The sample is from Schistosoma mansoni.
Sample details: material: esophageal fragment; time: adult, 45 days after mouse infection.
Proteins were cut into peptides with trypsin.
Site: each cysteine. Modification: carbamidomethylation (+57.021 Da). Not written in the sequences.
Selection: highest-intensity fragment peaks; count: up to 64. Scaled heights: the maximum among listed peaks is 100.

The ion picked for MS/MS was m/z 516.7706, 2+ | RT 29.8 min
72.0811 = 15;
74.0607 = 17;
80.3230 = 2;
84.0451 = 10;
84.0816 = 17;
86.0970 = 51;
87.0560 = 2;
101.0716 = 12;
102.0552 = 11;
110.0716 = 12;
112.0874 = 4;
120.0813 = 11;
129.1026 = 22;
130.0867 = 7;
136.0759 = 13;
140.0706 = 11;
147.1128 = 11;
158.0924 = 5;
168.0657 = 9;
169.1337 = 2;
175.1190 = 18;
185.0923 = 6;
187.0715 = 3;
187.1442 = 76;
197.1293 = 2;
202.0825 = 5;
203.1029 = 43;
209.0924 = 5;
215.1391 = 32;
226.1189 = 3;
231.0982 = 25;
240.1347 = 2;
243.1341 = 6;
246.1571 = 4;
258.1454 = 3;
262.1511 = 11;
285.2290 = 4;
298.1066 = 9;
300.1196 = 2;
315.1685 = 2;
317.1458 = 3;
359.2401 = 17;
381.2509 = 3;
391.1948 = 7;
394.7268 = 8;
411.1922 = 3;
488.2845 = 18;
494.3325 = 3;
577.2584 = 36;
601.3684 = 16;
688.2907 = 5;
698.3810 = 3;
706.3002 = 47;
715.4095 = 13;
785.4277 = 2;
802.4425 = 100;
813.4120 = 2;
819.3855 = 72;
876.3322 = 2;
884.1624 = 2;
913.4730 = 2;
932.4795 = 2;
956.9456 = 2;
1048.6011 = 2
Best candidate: TESNLELAR
Chance of being right: 0.99
Elemental formula: C42H73N13O17; Theoretical neutral mass: 1031.5247 Da; Error: +1.8 ppm; Explained intensity: 42%; Bond coverage: 7 of 8; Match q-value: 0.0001; Observed mass: 1031.527 Da
Ions assigned: 175.1190 = y1 | 246.1571 = y2 | 359.2401 = y3 | 488.2845 = y4 | 601.3684 = y5 | 715.4095 = y6 | 802.4425 = y7 | 231.0982 = b2 | 158.0924 = y1-NH3 | 698.3810 = y6-NH3 | 913.4730 = y8-H2O | 300.1196 = b3-H2O | 74.0607 = a1 | 203.1029 = a2 | 315.1685 = internal SNL | 84.0451 = imm(E-H2O) | 86.0970 = imm(L/I) | 87.0560 = imm(N) | 102.0552 = imm(E) | 112.0874 = imm(R-NH3)